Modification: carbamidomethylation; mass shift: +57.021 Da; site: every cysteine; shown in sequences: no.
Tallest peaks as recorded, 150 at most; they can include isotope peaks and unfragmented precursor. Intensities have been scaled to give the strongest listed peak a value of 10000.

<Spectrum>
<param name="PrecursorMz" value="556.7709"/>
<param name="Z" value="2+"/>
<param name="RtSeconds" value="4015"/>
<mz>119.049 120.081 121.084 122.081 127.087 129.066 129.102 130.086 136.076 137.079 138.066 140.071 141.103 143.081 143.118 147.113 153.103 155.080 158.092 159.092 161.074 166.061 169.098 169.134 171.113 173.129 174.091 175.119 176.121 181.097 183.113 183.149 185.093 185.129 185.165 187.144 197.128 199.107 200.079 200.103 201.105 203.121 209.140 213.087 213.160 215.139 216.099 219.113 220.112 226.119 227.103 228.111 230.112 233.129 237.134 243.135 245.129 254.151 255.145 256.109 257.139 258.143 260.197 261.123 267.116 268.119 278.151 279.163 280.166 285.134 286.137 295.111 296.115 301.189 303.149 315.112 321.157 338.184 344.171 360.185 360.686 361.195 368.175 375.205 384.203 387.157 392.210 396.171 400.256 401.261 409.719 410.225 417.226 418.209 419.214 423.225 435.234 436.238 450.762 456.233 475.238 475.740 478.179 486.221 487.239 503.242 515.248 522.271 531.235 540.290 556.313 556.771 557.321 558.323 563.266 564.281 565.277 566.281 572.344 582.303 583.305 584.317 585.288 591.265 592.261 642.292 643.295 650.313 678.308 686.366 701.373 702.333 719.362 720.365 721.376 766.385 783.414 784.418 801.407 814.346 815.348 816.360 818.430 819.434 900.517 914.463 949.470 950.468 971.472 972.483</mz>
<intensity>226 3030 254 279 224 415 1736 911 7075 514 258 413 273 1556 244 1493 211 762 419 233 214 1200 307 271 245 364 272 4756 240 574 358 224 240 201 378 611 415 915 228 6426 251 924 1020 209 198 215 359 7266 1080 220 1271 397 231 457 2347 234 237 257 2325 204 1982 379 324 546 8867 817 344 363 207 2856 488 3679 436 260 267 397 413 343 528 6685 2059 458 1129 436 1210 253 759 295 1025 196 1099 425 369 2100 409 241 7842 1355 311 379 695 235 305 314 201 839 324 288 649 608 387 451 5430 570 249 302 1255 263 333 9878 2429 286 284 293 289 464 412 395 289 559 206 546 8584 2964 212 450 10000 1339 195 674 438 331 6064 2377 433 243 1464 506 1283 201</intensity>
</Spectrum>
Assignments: 582.30 [y4] | 267.12 [a2] | 719.36 [y5] | 435.23 [y3] | 136.08 [imm Y] | 360.19 [y5^2+] | 818.43 [y6] | 175.12 [y1] | 295.11 [b2] | 120.08 [imm F] | 720.37 [y5 iso1] | 285.13 [int. HF] | 583.31 [y4 iso1] | 819.43 [y6 iso1] | 237.13 [int. VH] | 418.21 [y3-NH3] | 360.69 [y5^2+ iso1] | 257.14 [int. HF-CO] | 949.47 [y7] | 436.24 [y3 iso1] | 565.28 [y4-NH3] | 384.20 [int. VHF] | 368.18 [int. MVH] | 409.72 [y6^2+] | 209.14 [int. VH-CO] | 503.24 [a4] | 268.12 [a2 iso1] | 475.24 [y7^2+] | 531.24 [b4] | 261.12 [int. PY] | 702.33 [y5-NH3] | 137.08 [imm Y iso1] | 950.47 [y7 iso1] | 286.14 [int. HF iso1] | 233.13 [int. PY-CO] | 556.77 [precursor^2+] | 296.12 [b2 iso1] | 158.09 [y1-NH3] | 321.16 [y2-NH3] | 419.21 [y3-NH3 iso1] | 650.31 [a5] | 258.14 [int. HF-CO iso1] | 417.23 [y3-H2O] | 338.18 [y2] | 678.31 [b5] | 566.28 [y4-NH3 iso1] | 121.08 [imm F iso1] | 176.12 [y1 iso1] | 245.13 [int. FP] | 475.74 [y7^2+ iso1] | 801.41 [y6-NH3]
Possible sequences:
  YMVHFPYR | secure
Molecular formula: C54H73N13O11S; Monoisotopic mass: 1111.5273 Da; Mass error: -0.1 ppm; Bond coverage: 7 of 7; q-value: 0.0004; Protein match: Extra-cytoplasmic Solute Receptor protein (bug, Q1LIK9); Residues: 187-194; Taxon: Cupriavidus metallidurans; Order not fixed by the main ion series: none

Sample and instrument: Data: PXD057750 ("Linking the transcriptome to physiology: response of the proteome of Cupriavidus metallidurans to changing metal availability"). Derived from Cupriavidus metallidurans CH34. Sample details: medium: Tris-buffered mineral salt medium with sodium gluconate. Digest: trypsin. Acquired on Orbitrap Exploris 480 with HCD.